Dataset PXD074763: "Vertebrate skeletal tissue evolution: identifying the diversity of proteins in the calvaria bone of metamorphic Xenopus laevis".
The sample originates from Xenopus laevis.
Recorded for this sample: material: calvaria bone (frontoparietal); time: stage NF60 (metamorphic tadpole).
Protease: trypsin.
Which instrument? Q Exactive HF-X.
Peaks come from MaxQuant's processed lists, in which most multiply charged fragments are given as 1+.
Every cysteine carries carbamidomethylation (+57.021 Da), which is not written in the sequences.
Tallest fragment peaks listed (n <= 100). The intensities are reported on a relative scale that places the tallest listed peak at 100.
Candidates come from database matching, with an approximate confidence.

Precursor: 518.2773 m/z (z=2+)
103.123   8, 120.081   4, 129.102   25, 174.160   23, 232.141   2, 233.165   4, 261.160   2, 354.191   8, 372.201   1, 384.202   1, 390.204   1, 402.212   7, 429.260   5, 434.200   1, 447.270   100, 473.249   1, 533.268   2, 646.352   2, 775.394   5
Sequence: LFELVSN[Deamidated]GR
How sure: probable
Other possibilities: none
Modified residues: deamidation on N7 | Elemental formula: C46H74N12O15 | Calculated mass: 1034.5397 Da | Error: +0.4 ppm | Bond coverage: 5 of 8 | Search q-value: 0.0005 | Measured neutral mass: 1034.540 Da
Assigned peaks: {"775.394": "y7", "233.165": "a2", "120.081": "immonium F", "232.141": "y2", "646.352": "y6", "533.268": "y5", "261.160": "b2", "434.200": "y4", "390.204": "b3"}